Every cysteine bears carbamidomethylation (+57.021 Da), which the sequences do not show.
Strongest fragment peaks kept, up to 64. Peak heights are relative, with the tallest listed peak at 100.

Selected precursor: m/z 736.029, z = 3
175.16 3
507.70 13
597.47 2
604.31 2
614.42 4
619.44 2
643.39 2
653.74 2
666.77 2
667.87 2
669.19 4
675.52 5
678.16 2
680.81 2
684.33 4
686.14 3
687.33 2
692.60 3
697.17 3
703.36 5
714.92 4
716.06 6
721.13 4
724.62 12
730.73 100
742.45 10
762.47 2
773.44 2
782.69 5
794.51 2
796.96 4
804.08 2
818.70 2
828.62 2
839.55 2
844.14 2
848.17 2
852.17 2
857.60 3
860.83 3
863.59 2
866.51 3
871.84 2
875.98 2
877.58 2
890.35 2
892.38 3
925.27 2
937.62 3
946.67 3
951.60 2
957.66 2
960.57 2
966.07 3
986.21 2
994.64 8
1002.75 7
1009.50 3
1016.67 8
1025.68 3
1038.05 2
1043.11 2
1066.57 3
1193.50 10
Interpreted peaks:
y1 +R: 175.16
y5: 614.42
y6 +K: 742.45
y7 +D: 857.60
y8^2+ +R: 507.70
y13^2+: 782.69
b12: 1193.50
b13^2+ +R: 675.52
b15^2+ +DK: 796.96
b19^2+: 1016.67
y7-H2O: 839.55
Best hit: NSGGGNRGSYQDRDKPTQIR, fairly confident
Monoisotopic mass: 2205.0635 Da
Share of listed intensity explained: 21%
Protein match: T-complex protein 1 subunit delta (CCT4, A0A6J0TJ35)
Residues: 131-150
Protein's organism: Pogona vitticeps
Measured neutral mass: 2205.065 Da
Residues whose order the peaks leave open: N1-R7, G8-D12, P16-I19

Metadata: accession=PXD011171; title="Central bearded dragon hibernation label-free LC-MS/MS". Species sampled: Pogona vitticeps. Enzyme used for proteolysis: trypsin. Note that the instrument was Orbitrap Fusion Lumos. Fragment m/z values are accurate only to about 0.5.